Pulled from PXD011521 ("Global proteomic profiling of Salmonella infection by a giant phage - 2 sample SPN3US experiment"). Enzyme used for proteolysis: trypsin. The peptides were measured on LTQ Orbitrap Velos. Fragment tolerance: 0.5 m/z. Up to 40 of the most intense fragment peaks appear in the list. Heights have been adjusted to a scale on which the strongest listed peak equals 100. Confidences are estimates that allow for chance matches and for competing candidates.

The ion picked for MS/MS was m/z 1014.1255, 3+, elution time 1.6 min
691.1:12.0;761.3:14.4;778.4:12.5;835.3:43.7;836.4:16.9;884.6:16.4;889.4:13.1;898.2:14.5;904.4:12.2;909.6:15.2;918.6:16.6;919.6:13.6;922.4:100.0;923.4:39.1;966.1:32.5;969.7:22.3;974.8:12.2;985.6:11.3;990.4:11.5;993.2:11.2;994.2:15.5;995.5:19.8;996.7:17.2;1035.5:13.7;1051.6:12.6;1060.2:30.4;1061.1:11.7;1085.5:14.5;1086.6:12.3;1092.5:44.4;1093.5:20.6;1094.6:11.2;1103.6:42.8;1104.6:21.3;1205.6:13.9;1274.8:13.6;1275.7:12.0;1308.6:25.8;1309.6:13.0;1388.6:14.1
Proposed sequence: M(ox)EDQQLQTLGEVMTNTLGISGSQADSDR
Estimated confidence: good
Mods: oxidation on M1
Calculated monoisotopic mass: 3039.3761 Da
Error: -7.0 ppm
Matched intensity: 68%
Bonds covered: 10 of 27
Residues whose order the peaks leave open: M1-Q7, G10-V12, M13-T16, S22-R28
Identified fragments: [(761.3, "b6 or y15++"), (778.4, "y7"), (835.3, "y8"), (836.4, "y8 isotope"), (889.4, "b7"), (904.4, "y9-H2O"), (909.6, "b16-H2O++"), (918.6, "b16++"), (922.4, "y9"), (923.4, "y9 isotope"), (966.1, "b17-H2O++"), (969.7, "y19++"), (990.4, "b8"), (1035.5, "y10"), (1060.2, "b19++"), (1085.5, "b9-H2O"), (1086.6, "b9-H2O isotope"), (1092.5, "y11"), (1093.5, "y11 isotope"), (1103.6, "b20++ or b9"), (1205.6, "y12"), (1388.6, "b12")]